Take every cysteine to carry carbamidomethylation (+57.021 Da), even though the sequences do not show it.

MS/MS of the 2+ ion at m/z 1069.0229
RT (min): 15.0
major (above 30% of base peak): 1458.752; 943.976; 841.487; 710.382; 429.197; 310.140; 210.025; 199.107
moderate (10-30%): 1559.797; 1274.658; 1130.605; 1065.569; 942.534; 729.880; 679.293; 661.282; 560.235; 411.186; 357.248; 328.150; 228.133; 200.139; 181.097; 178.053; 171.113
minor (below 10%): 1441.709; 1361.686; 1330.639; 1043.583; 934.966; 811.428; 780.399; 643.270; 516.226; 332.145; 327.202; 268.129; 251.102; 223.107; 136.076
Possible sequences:
- YSPTETPSGSSTTPSSGRPLK, 0.99
Modifications: none
Mass error: -1.0 ppm
Intensity explained: 74%
Source protein: Protein bassoon (BSN, Q9UPA5)
Protein positions: 1162-1182
Protein's organism: Homo sapiens
Precursor neutral mass: 2136.031 Da
Order not shown by the fragments: Y1-S2, P3-E5, G9-S10, P14-R18, P19-K21
Peaks accounted for: 136.076 is immonium Y | 171.113 is internal-PT-28 | 181.097 is internal-PT-18 | 199.107 is internal-PT | 223.107 is a2 | 251.102 is b2 | 310.140 is internal-PTE-18 | 328.150 is internal-PTE | 332.145 is internal-TET | 357.248 is y3 | 429.197 is internal-PTET | 560.235 is b5-18 | 661.282 is b6-18 | 679.293 is b6 | 729.880 is y15(2+) | 780.399 is y16(2+) | 841.487 is y8 | 934.966 is y19-18(2+) | 942.534 is y9 | 943.976 is y19(2+) | 1043.583 is y10 | 1130.605 is y11 | 1274.658 is y13 | 1361.686 is y14 | 1441.709 is y15-17 | 1458.752 is y15 | 1559.797 is y16

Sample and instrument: The material is from Homo sapiens. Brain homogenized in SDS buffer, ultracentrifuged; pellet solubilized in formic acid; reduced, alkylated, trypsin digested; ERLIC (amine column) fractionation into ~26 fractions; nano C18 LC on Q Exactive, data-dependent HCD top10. Sample details: run type: fraction series; material: post-mortem brain tissue; clinical group: dementia; fraction: ERLIC fraction 05. Spectra were acquired by HCD fragmentation.